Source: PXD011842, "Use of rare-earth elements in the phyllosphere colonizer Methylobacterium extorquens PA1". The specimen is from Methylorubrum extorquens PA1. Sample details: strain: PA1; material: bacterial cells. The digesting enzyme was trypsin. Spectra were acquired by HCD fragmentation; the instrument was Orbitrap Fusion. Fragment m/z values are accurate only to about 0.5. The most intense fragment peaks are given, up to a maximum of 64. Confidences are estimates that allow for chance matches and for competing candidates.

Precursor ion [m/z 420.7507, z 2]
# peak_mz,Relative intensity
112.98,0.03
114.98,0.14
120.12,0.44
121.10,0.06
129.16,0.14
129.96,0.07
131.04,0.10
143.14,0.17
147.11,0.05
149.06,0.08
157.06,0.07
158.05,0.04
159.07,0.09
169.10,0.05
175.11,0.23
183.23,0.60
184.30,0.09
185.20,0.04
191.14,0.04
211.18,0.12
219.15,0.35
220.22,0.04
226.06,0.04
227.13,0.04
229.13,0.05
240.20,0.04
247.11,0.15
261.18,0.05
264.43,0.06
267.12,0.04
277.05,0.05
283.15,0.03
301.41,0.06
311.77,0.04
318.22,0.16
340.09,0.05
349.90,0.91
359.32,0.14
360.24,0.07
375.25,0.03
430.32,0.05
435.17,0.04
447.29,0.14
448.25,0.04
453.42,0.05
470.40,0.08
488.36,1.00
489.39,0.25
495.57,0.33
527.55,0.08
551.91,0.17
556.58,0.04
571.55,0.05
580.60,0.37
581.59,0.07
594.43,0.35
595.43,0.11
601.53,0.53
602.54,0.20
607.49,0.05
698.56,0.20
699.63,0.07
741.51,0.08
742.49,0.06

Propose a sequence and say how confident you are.
AAPIEIAR
Assignment confidence: high

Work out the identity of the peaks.
- b2, 143.14
- y1, 175.11
- b3, 240.20
- y6^2, 349.90
- y3, 359.32
- y4-18, 470.40
- y4, 488.36
- y4 iso1, 489.39
- b6, 595.43
- y5, 601.53
- y5 iso1, 602.54
- y6, 698.56
- y6 iso1, 699.63